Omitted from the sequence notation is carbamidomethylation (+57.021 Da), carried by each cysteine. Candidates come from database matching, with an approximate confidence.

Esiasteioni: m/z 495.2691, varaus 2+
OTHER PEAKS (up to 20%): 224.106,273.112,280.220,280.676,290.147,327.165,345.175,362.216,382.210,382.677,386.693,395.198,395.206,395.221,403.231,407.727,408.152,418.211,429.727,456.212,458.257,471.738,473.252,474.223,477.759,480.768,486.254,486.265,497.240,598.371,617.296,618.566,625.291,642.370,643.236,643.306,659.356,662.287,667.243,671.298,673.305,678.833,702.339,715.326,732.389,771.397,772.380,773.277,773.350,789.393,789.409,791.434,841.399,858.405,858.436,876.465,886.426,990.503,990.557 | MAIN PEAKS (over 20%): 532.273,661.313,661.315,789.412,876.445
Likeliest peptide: ISKEELDR
Estimated confidence: secure, 99%
Monoisotopic mass: 988.5189 Da | Precursor error: +4.8 ppm | Intensity explained: 63% | Cleavages seen: 6 of 7 | Protein match: DUF4270 family protein (D1632_15710, A0A3M7L9W1) | Order not fixed by the main ion series: D7-R8
Fragment ions: y2 (290.15); internal-SKE-H2O (327.17); internal-SKE (345.18); y6-NH3^2 (386.69); y6^2 (395.21); y3 (403.23); y7-H2O^2 (429.73); b4 (458.26); internal-SKEE (474.22); precursor-H2O^2 (486.27); y4 (532.27); y5-H2O (643.31); y5 (661.32); y6-H2O (771.40); y6-NH3 (772.38); y6 (789.41); y7-H2O (858.44); y7 (876.45)

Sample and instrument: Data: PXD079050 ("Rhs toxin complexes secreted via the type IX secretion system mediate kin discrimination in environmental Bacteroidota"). The biological material was derived from Chryseobacterium nematophagum. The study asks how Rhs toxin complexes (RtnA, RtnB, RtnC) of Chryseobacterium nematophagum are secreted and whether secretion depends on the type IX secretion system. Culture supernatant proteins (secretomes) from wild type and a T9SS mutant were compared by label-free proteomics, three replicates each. Recorded for this sample: material: culture supernatant (secreted proteins); time: overnight culture; extract: TCA precipitation. Digestion of the proteins employed trypsin. The experiment used timsTOF HT as its mass spectrometer.